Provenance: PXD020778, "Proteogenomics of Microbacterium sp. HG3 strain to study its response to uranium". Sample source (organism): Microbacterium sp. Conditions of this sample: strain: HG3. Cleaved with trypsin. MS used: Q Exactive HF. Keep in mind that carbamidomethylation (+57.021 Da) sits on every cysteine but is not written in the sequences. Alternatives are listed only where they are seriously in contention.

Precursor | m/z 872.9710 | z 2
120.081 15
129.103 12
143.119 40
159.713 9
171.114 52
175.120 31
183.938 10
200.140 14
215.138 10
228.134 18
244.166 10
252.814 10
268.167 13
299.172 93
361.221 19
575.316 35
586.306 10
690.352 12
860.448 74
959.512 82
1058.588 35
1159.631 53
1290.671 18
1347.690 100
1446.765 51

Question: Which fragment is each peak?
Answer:
y13: 1347.69
b3: 299.17
y9: 959.51
y8: 860.45
y11: 1159.63
b2: 171.11
y14: 1446.77
a2: 143.12
y10: 1058.59
y5: 575.32
y1: 175.12
y3: 361.22
internal VQ: 228.13
y12: 1290.67
internal VQ-CO: 200.14
y6: 690.35
b6: 586.31

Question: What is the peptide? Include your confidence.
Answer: AVQVGMTVVGLDVDSVR
Conf.: 99%

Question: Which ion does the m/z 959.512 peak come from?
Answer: The peak at m/z 959.512 belongs to y9, i.e. the last 9 residues (VGLDVDSVR), charge 1+.

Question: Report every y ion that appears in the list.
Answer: y1, y3, y5, y6, y8, y9, y10, y11, y12, y13 and y14.

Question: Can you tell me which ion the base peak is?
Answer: The peak at m/z 1347.690 is the ion y13, which here means the last 13 residues (GMTVVGLDVDSVR), charge 1+.